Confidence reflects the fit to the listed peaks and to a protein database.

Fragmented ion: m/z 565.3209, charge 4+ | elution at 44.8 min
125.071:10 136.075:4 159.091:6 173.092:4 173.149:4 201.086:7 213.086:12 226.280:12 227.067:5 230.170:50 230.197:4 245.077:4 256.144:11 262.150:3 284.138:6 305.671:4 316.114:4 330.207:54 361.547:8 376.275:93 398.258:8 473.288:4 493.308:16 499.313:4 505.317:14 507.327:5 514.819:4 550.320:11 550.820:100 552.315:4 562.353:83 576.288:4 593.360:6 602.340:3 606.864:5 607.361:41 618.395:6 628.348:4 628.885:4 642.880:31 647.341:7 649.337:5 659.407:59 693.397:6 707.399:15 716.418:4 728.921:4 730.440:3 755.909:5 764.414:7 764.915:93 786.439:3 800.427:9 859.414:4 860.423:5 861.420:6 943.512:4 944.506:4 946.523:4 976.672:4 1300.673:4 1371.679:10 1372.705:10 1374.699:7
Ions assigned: {"550.820": "b6(2+)", "376.275": "y1", "764.915": "b10(2+)", "562.353": "y2", "659.407": "y3", "330.207": "y3(2+)", "230.170": "whole tag", "607.361": "b7(2+)", "642.880": "b8(2+)", "493.308": "b5(2+)", "707.399": "b9(2+)", "256.144": "int. PW-CO", "800.427": "b11(2+)", "398.258": "b2", "201.086": "int. AE", "159.091": "W immonium", "284.138": "int. PW", "755.909": "b10-H2O(2+)", "227.067": "int. ED-H2O", "245.077": "int. ED", "316.114": "int. AED", "173.092": "int. AT", "628.348": "b4", "473.288": "int. K(+229.16)D", "730.440": "y4"}
Suggested sequence: (+229.16)-PATEK(+229.16)DLAEDAPWK(+229.16)
Est. probability: 0.99
Runners-up: none in contention
Mods: a TMT 6/10/11-plex tag on the N-terminus, a TMT 6/10/11-plex tag on K5 and a TMT 6/10/11-plex tag on K14
Elemental formula: C94[13C]12H167N20[15N]3O30
Calculated monoisotopic mass: 2257.2563 Da
Error: -0.8 ppm
Share of listed intensity explained: 76%
Bond coverage: 11 of 13
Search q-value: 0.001
Neutral mass: 2257.254 Da
Peptide ends: one end was not made by the enzyme
Stretches of unproven order: P1-A2, T3-E4

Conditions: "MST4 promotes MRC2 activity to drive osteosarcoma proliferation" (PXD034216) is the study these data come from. Sample: Homo sapiens. The study examines how the kinase MST4 drives osteosarcoma cell proliferation. SaOS-2 osteosarcoma cells overexpressing MST4 were compared with empty-vector control cells (three dish replicates each) by TMT-labelled quantitative proteomics, with follow-up PRM validation and siRNA knockdown of candidate proteins. Experimental condition: strain: SaOS-2; material: osteosarcoma cells; tmt mix: MST4 overexpression and empty vector control, three replicates each. Digestion was done with trypsin. The mass spectrometer used was Orbitrap Fusion, with HCD as the fragmentation method.